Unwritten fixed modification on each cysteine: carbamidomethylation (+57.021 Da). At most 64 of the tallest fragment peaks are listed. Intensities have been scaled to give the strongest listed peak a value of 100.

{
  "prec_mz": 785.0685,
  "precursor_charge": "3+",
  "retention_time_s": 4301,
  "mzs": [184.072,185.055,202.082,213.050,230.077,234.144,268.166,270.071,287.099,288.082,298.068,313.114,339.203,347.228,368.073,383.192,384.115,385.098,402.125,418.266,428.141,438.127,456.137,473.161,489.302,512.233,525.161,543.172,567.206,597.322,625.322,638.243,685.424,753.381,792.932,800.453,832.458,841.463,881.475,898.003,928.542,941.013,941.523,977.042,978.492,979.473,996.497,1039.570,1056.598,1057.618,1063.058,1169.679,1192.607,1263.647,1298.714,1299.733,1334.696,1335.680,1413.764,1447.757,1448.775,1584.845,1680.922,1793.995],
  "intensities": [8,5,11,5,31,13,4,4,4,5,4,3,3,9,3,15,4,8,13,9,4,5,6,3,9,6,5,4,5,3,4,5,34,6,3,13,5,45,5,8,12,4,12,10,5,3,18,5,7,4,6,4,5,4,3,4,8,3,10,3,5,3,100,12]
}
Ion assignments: 202.08 is a2, 213.05 is b2-NH3, 230.08 is b2, 234.14 is y2, 268.17 is internal LPG, 270.07 is b3-NH3, 287.10 is b3, 288.08 is internal DGD, 339.20 is internal PVAA, 347.23 is y3, 383.19 is internal PGLD, 384.12 is b4-H2O, 385.10 is b4-NH3, 402.13 is b4, 418.27 is y4, 456.14 is b5-NH3, 473.16 is b5, 489.30 is y5, 512.23 is internal PGLDE, 543.17 is b6-NH3, 625.32 is internal PGLDEL, 685.42 is y7, 800.45 is y8, 832.46 is y16-NH3++, 928.54 is y9, 941.01 is y18++, 1039.57 is y10-NH3, 1056.60 is y10, 1169.68 is y11, 1298.71 is y12, 1413.76 is y13, 1680.92 is y16, 1794.00 is y17
Peptide call: NDGDASLPGLDELQKDPVAALSK, 0.99
Formula: C100H165N27O38
Calculated mass: 2352.1809 Da
Error: +1.2 ppm
Explained intensity: 65%
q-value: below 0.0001
From protein: Arf-GAP domain-containing protein (SMACR_04786, A0A8S9A0T4)
Organism: Sordaria macrospora

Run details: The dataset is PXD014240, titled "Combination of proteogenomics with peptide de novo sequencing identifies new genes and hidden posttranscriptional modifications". organism=Sordaria macrospora. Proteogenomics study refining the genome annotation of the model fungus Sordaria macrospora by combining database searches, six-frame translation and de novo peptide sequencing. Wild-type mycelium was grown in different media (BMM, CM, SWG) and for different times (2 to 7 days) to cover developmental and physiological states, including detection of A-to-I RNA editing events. Sample details: strain: R19027 (wild type); genotype: wild type; genome: PRJNA391581; material: mycelium; time: 7 days; medium: BMM liquid medium; method: trypsin digestion, pH 8. The digestion used trypsin.